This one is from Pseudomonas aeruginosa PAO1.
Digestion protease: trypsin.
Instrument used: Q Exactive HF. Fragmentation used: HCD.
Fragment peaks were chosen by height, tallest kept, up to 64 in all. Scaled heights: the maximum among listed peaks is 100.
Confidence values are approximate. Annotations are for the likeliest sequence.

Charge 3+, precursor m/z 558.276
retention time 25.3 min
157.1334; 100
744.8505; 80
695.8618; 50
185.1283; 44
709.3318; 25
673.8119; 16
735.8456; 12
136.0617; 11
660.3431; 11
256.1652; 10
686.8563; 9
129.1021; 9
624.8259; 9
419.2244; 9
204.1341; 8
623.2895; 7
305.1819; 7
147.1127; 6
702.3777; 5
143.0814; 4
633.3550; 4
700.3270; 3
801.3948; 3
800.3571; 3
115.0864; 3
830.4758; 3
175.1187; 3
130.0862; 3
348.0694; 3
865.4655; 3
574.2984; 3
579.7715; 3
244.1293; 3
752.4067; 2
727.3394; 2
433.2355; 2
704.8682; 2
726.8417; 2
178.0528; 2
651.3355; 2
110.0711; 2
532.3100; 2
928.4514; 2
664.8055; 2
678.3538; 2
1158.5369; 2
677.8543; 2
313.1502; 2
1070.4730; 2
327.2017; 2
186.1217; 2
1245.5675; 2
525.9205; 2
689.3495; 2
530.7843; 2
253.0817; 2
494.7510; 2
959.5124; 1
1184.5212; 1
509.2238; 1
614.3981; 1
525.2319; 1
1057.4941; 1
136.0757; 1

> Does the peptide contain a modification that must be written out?
Yes, it bears phosphorylation on S10.

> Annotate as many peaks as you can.
| m/z | ion |
|---|---|
| 157.13 | a(2)+ |
| 744.85 | y(14)++ |
| 695.86 | y(14)-H3PO4++ |
| 185.13 | b(2)+ |
| 709.33 | y(13)++ |
| 673.81 | y(12)++ |
| 735.85 | y(14)-H2O++ |
| 660.34 | y(13)-H3PO4++ |
| 256.17 | b(3)+ |
| 129.10 | y(1)-H2O+ |
| 624.83 | y(12)-H3PO4++ |
| 419.22 | y(4)+ |
| 204.13 | y(2)+ |
| 623.29 | y(11)++ |
| 305.18 | y(3)+ |
| 147.11 | y(1)+ |
| 702.38 | y(7)-H3PO4+ |
| 143.08 | AA internal |
| 633.36 | y(6)+ |
| 700.33 | y(13)-H2O++ |
| 801.39 | y(15)++ |
| 800.36 | y(7)+ |
| 115.09 | AA-CO internal |
| 830.48 | y(8)-H3PO4+ |
| 130.09 | y(1)-NH3+ |
| 574.30 | y(11)-H3PO4++ |
| 579.77 | y(10)++ |
| 244.13 | AAT internal |
| 752.41 | y(15)-H3PO4++ |
| 727.34 | b(14)-NH3++ isotope |
| 726.84 | b(14)-NH3++ |
| 532.31 | y(5)+ |
| 928.45 | y(8)+ |
| 664.81 | y(12)-H2O++ |
| 1158.54 | y(10)+ |
| 327.20 | b(4)+ |
| 186.12 | y(2)-H2O+ |
| 1245.57 | y(11)+ |
| 530.78 | y(10)-H3PO4++ |
| 959.51 | y(9)-H3PO4+ |
| 1057.49 | y(9)+ |

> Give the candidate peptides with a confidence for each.
ALAATSTEKS[+79.9663]TINTGK
Probability correct: 90%
Lower-ranked matches: ALAATSTEKST[+79.9663]INTGK - 5%
The site of the modification is ambiguous.

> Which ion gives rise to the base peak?
The peak at m/z 157.1334 is a(2)+: the first 2 residues (AL), charge 1+, minus CO.

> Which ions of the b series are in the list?
b2, b3 and b4.

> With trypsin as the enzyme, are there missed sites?
1 left uncut: after K9.

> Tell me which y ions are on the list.
y1, y2, y3, y4, y5, y6, y7, y8, y9, y10, y11, y12, y13, y14 and y15.